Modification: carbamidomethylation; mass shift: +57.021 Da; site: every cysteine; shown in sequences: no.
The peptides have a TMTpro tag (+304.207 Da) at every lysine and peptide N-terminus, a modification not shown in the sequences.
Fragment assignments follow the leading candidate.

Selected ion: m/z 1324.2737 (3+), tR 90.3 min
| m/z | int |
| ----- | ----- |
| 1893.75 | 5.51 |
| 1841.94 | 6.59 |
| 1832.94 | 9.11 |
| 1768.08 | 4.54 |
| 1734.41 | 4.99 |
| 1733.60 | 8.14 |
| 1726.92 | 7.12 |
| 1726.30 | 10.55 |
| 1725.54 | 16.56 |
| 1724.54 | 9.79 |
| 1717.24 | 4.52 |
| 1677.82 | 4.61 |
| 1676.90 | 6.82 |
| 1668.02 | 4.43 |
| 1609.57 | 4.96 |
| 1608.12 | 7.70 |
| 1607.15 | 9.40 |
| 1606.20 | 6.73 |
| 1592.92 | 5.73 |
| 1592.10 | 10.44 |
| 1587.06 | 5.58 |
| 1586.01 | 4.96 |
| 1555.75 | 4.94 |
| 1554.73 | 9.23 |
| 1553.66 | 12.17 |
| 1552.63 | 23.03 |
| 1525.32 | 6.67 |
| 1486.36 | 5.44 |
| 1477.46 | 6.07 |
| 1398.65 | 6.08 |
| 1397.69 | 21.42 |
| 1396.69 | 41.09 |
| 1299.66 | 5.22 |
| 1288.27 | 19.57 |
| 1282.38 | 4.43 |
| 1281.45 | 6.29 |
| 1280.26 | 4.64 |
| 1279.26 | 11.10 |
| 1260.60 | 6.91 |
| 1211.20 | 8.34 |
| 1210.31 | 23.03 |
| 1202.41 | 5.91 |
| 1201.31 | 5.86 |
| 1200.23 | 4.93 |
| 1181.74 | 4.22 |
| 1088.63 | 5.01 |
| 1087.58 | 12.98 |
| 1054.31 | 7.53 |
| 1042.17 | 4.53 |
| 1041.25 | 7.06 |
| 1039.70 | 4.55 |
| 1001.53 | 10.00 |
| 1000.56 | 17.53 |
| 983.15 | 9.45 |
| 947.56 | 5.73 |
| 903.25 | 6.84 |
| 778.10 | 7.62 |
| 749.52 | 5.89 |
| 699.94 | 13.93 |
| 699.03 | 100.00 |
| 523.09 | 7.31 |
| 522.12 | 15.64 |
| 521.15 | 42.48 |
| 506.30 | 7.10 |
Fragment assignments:
  506.30 y4
  1000.56 y9
  1087.58 y10
  1299.66 y12
  1396.69 y13
  699.03 y13++
  778.10 y15++
  983.15 y18++
  1039.70 y19++
  1181.74 y22++
  1210.31 y23++
  1281.45 b8
  1552.63 b11
  1609.57 b12
  1893.75 b15
  1486.36 b25++
  1279.26 b21-H2O++ or y25-H2O++
  1288.27 y25++ or b21++
  1733.60 b30++ or y32++
  1001.53 y9 isotope
  1088.63 y10 isotope
  1282.38 b8 isotope
  1397.69 y13 isotope
  1553.66 b11 isotope
Candidate: AEDEECENDGVGGNLLCSYGTPPDSPGNLLSFPR (fairly confident, 90%)
Modifications: only the fixed ones; Formula: C161[13C]7H257N43[15N]2O62S2; Calculated monoisotopic mass: 3969.7958 Da; Precursor mass error: +0.9 ppm; Share of listed intensity explained: 53%; Bond coverage: 11 of 33; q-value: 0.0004; Protein: Phosphatidylinositol 5-phosphate 4-kinase type-2 beta (PIP4K2B, P78356); Neutral mass: 3969.799 Da; Order taken from the database: A1-N8, D9-V11, G13-L15, C17-Y19, G20-T21, P23-D24, P26-L30, S31-R34

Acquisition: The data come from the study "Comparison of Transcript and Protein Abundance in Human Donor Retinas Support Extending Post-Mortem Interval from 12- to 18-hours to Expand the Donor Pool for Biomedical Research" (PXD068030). Source species: Homo sapiens. Recorded for this sample: material: retina (macular punch inferior to fovea); mixed in multiplex: post-mortem interval 12 h and 18 h, 7 donors; fraction: high pH fraction 22% acetonitrile. Enzyme used for proteolysis: trypsin. Instrument used: Orbitrap Eclipse. Fragmentation used: CID. The fragment scans are low resolution (about ±0.5 m/z).